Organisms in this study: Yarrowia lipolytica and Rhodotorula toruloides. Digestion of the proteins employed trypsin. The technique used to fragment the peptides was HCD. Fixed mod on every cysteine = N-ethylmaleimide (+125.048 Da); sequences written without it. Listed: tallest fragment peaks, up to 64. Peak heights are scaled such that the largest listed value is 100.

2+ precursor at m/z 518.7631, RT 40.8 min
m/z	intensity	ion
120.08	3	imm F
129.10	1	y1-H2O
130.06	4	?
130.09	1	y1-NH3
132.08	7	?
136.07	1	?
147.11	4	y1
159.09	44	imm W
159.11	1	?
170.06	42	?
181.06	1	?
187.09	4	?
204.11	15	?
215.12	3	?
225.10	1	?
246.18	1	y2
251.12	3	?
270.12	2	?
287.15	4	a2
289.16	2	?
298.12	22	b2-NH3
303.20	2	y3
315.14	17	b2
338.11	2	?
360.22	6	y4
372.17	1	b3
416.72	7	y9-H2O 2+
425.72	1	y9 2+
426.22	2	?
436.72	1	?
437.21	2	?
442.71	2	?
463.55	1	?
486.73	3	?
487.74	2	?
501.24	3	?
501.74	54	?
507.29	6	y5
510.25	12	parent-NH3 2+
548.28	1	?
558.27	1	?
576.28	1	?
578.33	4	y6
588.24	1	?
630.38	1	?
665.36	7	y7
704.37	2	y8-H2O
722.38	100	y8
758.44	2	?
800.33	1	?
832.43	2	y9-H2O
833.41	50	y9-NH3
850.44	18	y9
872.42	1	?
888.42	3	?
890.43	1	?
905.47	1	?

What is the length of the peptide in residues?
10 residues.

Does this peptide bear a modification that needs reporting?
No modification to report.

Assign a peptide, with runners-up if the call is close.
WQGSAFGGVK
ID confidence: near certain

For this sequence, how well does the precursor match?
The calculated value is m/z 518.7642, and the resulting error is -2.1 ppm.